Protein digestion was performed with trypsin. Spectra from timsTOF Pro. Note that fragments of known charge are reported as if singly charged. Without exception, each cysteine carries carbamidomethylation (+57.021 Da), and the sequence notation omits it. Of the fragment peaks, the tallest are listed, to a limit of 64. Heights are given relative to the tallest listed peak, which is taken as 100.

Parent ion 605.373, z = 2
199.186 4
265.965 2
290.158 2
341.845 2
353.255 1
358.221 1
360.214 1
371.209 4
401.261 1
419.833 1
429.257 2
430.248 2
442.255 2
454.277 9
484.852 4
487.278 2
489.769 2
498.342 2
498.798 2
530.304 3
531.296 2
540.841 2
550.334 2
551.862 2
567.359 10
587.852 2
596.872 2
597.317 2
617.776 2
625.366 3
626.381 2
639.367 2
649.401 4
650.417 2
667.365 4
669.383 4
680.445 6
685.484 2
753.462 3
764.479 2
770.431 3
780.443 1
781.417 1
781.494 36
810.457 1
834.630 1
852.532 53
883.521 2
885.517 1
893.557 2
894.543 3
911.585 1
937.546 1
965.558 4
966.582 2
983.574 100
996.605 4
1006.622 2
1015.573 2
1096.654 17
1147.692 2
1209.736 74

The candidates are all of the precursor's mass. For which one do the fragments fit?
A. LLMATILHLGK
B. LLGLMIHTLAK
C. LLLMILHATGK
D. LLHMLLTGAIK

Option A: LLMATILHLGK.

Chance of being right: 99%
Peak assignments: y4 (454.277); y5 (567.359); y6 (680.445); y7 (781.494); y8 (852.532); y9 (983.574); y10 (1096.654); b3 (358.221); b4 (429.257); b5 (530.304); b9 (1006.622); y5-NH3 (550.334); y7-NH3 (764.479); y9-H2O (965.558); b6-H2O (625.366); a4 (401.261); prec (1209.736)